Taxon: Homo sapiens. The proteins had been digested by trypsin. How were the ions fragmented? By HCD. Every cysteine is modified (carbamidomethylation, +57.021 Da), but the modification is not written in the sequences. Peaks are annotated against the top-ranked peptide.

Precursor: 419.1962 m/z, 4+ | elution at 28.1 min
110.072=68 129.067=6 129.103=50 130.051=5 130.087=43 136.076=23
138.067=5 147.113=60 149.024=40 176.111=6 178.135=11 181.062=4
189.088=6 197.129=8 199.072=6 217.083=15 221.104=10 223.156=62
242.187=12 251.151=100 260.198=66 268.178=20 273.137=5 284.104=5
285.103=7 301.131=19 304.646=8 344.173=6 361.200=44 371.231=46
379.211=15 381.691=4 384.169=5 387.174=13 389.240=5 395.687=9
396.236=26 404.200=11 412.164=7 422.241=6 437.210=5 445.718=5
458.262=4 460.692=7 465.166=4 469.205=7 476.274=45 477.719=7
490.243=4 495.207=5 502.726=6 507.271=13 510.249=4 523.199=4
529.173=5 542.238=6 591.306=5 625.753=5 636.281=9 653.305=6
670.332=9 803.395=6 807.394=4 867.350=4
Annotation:
- y(1), 147.113
- y(2), 260.198
- y(3), 389.240
- y(4), 476.274
- y(5), 591.306
- y(8)(2+), 502.726
- b(2), 251.151
- b(3), 379.211
- b(4), 507.271
- b(5), 670.332
- b(6), 807.394
- b(6)(2+), 404.200
- b(7)(2+), 477.719
- b(8)(2+), 542.238
- y(1)-H2O, 129.103
- y(1)-NH3, 130.087
- y(2)-H2O, 242.187
- y(3)-H2O, 371.231
- y(4)-H2O, 458.262
- b(3)-H2O, 361.200
- b(4)-NH3, 490.243
- b(5)-NH3, 653.305
- b(6)-NH3(2+), 395.687
- b(7)-NH3(2+), 469.205
- a(2), 223.156
- internal SE-CO, 189.088
- internal SE-H2O, 199.072
- internal SE, 217.083
- internal YH-CO, 273.137
- internal HM(ox), 285.103
- internal YH, 301.131
- internal HM(ox)ED, 529.173
- immonium H, 110.072
- immonium Y, 136.076
Candidate: HIQQYHM(ox)EDSEIK (prob. 0.99)
Theoretical neutral mass: 1672.7515 Da
Precursor mass error: +2.5 ppm
Protein: Protein OS-9 (OS9, Q13438)
Position in protein: 127-139
Taxon: Homo sapiens